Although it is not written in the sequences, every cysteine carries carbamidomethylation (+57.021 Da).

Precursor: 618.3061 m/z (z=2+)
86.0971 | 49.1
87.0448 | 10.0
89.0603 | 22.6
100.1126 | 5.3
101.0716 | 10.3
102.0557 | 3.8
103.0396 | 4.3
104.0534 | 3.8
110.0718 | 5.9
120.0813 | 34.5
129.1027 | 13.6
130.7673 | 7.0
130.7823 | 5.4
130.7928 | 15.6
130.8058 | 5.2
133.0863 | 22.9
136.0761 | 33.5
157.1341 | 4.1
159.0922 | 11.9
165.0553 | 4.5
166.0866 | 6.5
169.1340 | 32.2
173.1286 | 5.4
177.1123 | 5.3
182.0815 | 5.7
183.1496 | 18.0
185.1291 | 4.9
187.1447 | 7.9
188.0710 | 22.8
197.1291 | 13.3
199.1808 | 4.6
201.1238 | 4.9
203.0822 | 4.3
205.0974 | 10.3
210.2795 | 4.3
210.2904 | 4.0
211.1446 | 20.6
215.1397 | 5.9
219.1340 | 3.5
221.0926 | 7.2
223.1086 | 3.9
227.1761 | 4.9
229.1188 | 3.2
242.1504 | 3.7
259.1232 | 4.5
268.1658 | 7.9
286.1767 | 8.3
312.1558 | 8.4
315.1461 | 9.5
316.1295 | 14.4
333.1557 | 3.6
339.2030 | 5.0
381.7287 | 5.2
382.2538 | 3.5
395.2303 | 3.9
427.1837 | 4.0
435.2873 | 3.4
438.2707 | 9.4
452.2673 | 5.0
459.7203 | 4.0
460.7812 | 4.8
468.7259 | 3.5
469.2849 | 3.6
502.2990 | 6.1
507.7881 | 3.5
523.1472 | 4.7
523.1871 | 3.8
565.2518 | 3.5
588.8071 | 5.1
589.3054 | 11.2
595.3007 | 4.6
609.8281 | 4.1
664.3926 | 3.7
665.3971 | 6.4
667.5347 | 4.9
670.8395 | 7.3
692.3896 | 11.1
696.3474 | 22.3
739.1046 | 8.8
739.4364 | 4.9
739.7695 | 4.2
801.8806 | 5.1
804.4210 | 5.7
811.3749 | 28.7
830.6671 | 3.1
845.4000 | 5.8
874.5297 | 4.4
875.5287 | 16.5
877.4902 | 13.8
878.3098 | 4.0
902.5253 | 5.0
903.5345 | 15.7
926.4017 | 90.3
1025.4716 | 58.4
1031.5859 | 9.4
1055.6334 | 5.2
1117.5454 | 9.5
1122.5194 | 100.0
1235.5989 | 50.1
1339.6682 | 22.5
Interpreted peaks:
* 205.10 = y1 +W
* 595.30 = y4 +SFR
* 696.35 = y5 +T
* 811.37 = y6 +D
* 926.40 = y7 +D
* 1025.47 = y8 +V
* 1122.52 = y9 +P
* 211.14 = b2 +LP
* 183.15 = a2
* 312.16 = PVD internal
* 427.18 = PVDD internal
* 86.10 = imm. L/I
* 120.08 = imm. F
* 159.09 = imm. W
Assignment: LPVDDTSFRW - 99%
Mods: none | Molecular formula: C57H82N14O17 | Share of listed intensity explained: 40% | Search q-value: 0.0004 | Source protein: Fatty acid synthase (FASN, P49327) | Location: 1415-1424 | Protein's organism: Homo sapiens | Precursor neutral mass: 1234.598 Da | Order not shown by the fragments: S7-R9

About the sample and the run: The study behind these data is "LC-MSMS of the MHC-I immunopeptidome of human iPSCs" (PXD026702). Source species: Homo sapiens. Recorded for this sample: strain: Fibro-iPSC; material: cells; treatment: interferon gamma; dose: 40 ng/mL; time: 72 hours; extract: MHC class I immunoprecipitation (W6/32). Digestion protocol: none (no protease). Spectrometer: Q Exactive HF.